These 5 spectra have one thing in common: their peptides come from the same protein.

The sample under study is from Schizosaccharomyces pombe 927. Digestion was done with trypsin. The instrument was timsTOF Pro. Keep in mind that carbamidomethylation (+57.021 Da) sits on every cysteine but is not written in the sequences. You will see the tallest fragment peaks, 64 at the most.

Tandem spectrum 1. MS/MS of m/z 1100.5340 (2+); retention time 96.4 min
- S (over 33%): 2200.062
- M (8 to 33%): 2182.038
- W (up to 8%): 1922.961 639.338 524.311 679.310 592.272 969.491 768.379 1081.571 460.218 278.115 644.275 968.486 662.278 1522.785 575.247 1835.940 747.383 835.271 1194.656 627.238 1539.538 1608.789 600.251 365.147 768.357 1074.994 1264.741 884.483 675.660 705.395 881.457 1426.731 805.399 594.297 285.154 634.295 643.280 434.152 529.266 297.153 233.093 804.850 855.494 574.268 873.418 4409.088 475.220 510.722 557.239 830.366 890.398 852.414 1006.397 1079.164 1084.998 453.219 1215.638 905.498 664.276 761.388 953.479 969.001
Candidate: YNSLNSPDDLISLEDYITK
Estimated confidence: near certain, 99%
Fragment matches: b2 278.115 | b3 365.147 | b4-H2O 460.218 | y4 524.311 | b5-H2O 574.268 | b5-NH3 575.247 | b5 592.272 | y5 639.338 | b6-NH3 662.278 | b6 679.310 | y13^2 761.388 | y6 768.379 | y7 881.457 | y17-NH3^2 953.479 | y8 968.486 | b9 1006.397 | y9 1081.571 | y10 1194.656 | y14 1608.789 | y16 1835.940 | y17 1922.961 | p 2200.062

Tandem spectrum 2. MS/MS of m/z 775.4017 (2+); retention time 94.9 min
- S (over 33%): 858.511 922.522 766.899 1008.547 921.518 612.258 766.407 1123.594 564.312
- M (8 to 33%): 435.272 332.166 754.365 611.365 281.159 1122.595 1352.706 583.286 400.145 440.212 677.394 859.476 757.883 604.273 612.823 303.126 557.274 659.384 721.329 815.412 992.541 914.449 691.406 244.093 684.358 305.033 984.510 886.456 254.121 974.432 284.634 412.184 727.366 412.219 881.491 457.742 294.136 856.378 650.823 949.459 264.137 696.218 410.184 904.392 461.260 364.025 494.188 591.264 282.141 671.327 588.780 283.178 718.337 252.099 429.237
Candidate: QAVENSPFLEIFR
Estimated confidence: near certain, 99%
Fragment matches: b3-H2O 281.159 | b3-NH3 282.141 | y3 435.272 | y7^2 461.260 | y4 564.312 | b6-NH3 612.258 | y5-H2O 659.384 | y5 677.394 | p-H2O^2 766.407 | p-NH3^2 766.899 | b8-NH3 856.378 | y7 921.518 | y7+i 922.522 | y8 1008.547 | y9 1122.595

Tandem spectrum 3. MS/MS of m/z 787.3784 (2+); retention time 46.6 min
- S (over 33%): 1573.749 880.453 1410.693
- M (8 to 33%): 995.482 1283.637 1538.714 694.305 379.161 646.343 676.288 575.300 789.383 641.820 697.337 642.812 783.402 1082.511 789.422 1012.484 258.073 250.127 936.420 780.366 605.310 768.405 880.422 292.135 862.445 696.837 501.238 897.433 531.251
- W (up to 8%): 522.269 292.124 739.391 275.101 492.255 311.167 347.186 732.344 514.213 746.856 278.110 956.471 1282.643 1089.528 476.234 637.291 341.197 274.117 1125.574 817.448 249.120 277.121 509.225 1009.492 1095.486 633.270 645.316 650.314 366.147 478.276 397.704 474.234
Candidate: YQSLSDPHALDAEK
Estimated confidence: near certain, 99%
Fragment matches: b2-H2O 274.117 | b2-NH3 275.101 | b2 292.124 | b3 379.161 | b4-H2O 474.234 | y5 575.300 | y12^2 641.820 | y6 646.343 | b6-H2O 676.288 | b6 694.305 | y13-H2O^2 696.837 | y13-NH3^2 697.337 | y7 783.402 | y8-H2O 862.445 | y8 880.453 | y9 995.482 | y10 1082.511 | y12 1282.643 | y13 1410.693 | p 1573.749

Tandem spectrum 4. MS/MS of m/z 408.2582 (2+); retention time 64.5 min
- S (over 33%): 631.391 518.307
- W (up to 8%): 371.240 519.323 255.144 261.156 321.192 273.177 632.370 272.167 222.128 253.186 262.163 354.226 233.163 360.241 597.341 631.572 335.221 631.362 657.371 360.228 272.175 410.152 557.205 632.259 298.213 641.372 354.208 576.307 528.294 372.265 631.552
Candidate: AILFVPR
Estimated confidence: near certain, 98%
Fragment matches: y2-NH3 255.144 | y2 272.175 | b3 298.213 | internal LFV 360.228 | y3 371.240 | y4 518.307 | y5 631.391

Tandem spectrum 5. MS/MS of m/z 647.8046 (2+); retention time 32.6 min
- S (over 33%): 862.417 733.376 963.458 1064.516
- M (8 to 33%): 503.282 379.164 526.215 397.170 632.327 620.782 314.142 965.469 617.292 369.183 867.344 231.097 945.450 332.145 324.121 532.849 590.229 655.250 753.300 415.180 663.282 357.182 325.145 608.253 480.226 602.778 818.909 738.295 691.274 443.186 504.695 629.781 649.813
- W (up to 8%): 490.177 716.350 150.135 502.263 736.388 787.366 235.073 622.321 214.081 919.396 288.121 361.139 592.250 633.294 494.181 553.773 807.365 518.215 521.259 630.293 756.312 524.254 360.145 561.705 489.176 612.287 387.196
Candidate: ETTTETEELNK
Estimated confidence: near certain, 99%
Fragment matches: b2 231.097 | b3 332.145 | b4-H2O 415.180 | y4 503.282 | y9-NH3^2 524.254 | y5 632.327 | b6 663.282 | y6-NH3 716.350 | y6 733.376 | y7 862.417 | y8-H2O 945.450 | y8 963.458 | y9 1064.516

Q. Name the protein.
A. Heat shock protein 90 homolog (swo1, P41887).

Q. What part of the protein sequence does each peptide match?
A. YQSLSDPHALDAEK (48-61), ETTTETEELNK (257-267), AILFVPR (314-320), YNSLNSPDDLISLEDYITK (440-458), QAVENSPFLEIFR (475-487).

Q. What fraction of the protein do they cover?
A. Covered: 64 of 704 residues = 9%.